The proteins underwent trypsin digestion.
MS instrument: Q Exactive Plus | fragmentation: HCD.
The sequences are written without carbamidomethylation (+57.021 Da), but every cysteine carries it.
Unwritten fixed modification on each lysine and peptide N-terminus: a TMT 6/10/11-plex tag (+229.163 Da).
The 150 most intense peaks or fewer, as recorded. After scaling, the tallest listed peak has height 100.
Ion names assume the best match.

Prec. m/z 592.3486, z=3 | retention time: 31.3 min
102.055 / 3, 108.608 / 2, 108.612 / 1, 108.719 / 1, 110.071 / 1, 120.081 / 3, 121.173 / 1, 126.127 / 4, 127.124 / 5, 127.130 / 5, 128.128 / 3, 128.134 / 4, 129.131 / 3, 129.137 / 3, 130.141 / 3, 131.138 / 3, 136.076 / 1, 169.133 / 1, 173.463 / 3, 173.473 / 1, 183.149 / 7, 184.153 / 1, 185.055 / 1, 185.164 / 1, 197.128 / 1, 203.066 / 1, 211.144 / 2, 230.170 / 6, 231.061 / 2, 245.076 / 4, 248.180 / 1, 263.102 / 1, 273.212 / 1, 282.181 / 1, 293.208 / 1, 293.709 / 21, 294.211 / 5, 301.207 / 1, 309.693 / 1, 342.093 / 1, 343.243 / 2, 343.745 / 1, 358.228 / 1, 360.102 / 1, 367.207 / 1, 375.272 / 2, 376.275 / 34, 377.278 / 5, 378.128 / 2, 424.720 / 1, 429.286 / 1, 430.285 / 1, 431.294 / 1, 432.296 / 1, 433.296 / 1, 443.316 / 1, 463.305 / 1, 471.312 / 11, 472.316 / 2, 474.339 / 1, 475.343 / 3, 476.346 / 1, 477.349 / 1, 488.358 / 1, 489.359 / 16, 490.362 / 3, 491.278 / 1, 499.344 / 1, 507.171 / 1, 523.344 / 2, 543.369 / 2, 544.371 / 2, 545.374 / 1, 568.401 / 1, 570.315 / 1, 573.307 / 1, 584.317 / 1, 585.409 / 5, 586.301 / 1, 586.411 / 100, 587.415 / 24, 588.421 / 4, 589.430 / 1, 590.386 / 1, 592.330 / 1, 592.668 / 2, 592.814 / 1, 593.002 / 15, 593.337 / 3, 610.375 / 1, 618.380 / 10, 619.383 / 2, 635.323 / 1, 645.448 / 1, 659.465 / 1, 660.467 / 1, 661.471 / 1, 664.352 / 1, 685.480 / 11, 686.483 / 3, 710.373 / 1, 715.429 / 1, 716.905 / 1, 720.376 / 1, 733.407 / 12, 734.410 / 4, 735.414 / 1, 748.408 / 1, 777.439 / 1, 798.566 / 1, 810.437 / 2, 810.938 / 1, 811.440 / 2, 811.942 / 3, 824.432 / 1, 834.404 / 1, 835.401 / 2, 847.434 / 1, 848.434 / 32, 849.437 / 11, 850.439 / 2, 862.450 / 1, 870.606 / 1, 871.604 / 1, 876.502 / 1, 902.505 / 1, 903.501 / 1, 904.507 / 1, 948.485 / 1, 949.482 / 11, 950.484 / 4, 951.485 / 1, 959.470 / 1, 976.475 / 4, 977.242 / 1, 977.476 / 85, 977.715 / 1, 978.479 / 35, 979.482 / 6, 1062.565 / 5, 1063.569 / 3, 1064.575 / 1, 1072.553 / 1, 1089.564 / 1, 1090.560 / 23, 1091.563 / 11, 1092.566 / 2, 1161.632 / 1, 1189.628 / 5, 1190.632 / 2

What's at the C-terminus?
K = lysine.

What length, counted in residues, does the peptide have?
Residue count: 12.

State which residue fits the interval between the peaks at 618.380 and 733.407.
Gap 115.027: aspartate (D), residue mass 115.027.

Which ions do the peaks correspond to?
ion	m/z
y3	586.411
b7	977.476
b7 M+1	978.479
y1	376.275
b6	848.434
y3 M+1	587.415
b8	1090.560
y3^2+	293.709
y2	489.359
b5	733.407
b6 M+1	849.437
b8 M+1	1091.563
y4	685.480
b3	471.312
a7	949.482
b4	618.380
internal PI-CO	183.149
b7 M+2	979.482
cleaved tag	230.170
a8	1062.565
reporter	127.130
b9	1189.628
y3^2+ M+1	294.211
reporter	127.124
y1 M+1	377.278
internal DE	245.076
reporter	126.127
b5 M+1	734.410
a7 M+1	950.484
reporter	128.134
y3 M+2	588.421
y4 M+1	686.483
reporter	130.141
reporter	129.137
reporter	128.128
imm. F	120.081
reporter	131.138
reporter	129.131
y2 M+1	490.362
imm. E	102.055
a8 M+1	1063.569
b8 M+2	1092.566
b3 M+1	472.316
b9 M+1	1190.632
internal PI	211.144
internal FDD	378.128
b4 M+1	619.383
internal DD	231.061
b6 M+2	850.439
y4^2+	343.243
b1	301.207
internal FD	263.102
b2	358.228
a3	443.316
internal DDE	360.102
y3-H2O	568.401
internal VP	197.128
a9	1161.632
internal DDE-H2O	342.093
y5	798.566
y4^2+ M+1	343.745
b7-H2O	959.470
internal PI-CO M+1	184.153
a4	590.386
b5 M+2	735.414
a7 M+2	951.485
internal FDDE	507.171
b8-H2O	1072.553
internal DD-CO	203.066
a8 M+2	1064.575
a1	273.212
internal VP-CO	169.133

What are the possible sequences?
AGLFDDEIVPIK
Assignment confidence: firm
Could also be: none

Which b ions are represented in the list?
b1, b2, b3, b4, b5, b6, b7, b8 and b9.

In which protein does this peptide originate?
3-ketoacyl-CoA thiolase-like protein (CTHT_0064710, G0SG18, Chaetomium thermophilum), residues 208 to 219.

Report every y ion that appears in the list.
y1, y2, y3, y4 and y5.

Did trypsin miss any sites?
No missed sites.